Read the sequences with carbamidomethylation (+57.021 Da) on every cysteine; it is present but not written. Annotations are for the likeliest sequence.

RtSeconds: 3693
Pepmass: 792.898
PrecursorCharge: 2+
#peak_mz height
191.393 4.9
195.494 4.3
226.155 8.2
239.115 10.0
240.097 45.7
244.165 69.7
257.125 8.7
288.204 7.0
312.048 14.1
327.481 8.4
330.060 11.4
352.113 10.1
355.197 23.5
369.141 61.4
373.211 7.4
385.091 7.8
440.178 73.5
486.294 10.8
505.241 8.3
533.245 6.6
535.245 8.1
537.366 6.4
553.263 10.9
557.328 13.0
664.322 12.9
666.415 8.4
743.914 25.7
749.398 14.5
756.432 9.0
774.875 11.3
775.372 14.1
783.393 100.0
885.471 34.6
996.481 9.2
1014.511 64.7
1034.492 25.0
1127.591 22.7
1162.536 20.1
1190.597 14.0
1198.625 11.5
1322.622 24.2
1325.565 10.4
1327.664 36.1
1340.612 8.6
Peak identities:
| m/z | ion |
|---|---|
| 244.165 | y2 |
| 373.211 | y3 |
| 486.294 | y4 |
| 557.328 | y5 |
| 756.432 | y7 |
| 885.471 | y8 |
| 1014.511 | y9 |
| 1127.591 | y10 |
| 1198.625 | y11 |
| 1327.664 | y12 |
| 257.125 | b2 |
| 1340.612 | b12 |
| 226.155 | y2-H2O |
| 355.197 | y3-H2O |
| 996.481 | y9-H2O |
| 239.115 | b2-H2O |
| 240.097 | b2-NH3 |
| 369.141 | b3-NH3 |
| 440.178 | b4-NH3 |
| 553.263 | b5-NH3 |
| 1322.622 | b12-H2O |
| 783.393 | parent-H2O^2 |
Top hit: QQEALEEQAALEPK isolated at M+1 (0.90)
Molecular formula: C67H110N18O26; Calculated mass: 1582.7839 Da; Intensity explained: 72%; Backbone bonds with an ion: 10 of 13; Source protein: CDK5 regulatory subunit-associated protein 3 (CDK5RAP3, Q96JB5); Species: Homo sapiens; Measured neutral mass: 1583.781 Da (M+1 peak); Order taken from the database: Q8-A9, P13-K14

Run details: Source organism: Homo sapiens. Experimental condition: material: cell lysate tryptic digest; method: 1D RP UHPLC-MS/MS, 180 min gradient. Proteolytic enzyme: trypsin. For these spectra the fragmentation method was HCD.